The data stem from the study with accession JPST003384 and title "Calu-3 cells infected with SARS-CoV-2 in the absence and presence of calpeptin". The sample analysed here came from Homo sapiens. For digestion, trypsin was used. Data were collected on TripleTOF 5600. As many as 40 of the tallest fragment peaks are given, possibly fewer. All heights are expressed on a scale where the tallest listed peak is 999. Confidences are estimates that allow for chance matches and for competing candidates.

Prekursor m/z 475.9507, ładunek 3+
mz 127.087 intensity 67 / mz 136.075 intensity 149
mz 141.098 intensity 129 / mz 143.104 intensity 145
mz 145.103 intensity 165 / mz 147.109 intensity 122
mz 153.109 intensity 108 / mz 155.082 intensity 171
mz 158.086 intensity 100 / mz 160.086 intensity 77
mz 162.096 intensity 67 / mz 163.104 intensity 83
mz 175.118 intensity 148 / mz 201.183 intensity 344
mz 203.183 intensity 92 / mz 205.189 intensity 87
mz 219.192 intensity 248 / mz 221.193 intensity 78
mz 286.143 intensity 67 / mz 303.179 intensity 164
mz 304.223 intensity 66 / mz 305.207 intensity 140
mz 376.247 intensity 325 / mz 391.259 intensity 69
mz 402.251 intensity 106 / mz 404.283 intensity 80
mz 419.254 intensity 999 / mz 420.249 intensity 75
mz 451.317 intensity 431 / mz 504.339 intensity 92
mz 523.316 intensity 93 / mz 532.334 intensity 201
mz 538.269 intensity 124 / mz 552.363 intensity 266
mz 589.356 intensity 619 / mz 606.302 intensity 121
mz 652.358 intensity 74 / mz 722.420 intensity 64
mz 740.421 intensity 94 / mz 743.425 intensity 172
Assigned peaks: 419.254 b1 | 589.356 b3 | 451.317 y1 | 552.363 y2 | 532.334 b2 | 743.425 b5 | 740.421 y4 | 504.339 a2 | 391.259 a1 | 722.420 y4-18
Peptide call: (+304.21)-NLGPGMTK(+304.21) [confident]
Modified residues: an iTRAQ 8-plex tag on the N-terminus and an iTRAQ 8-plex tag on K8
Molecular formula: C48[13C]14H108N16[15N]2O17S
Share of listed intensity explained: 44%
Bonds covered: 7 of 7
Measured neutral mass: 1424.830 Da
Residues the ladder does not order: none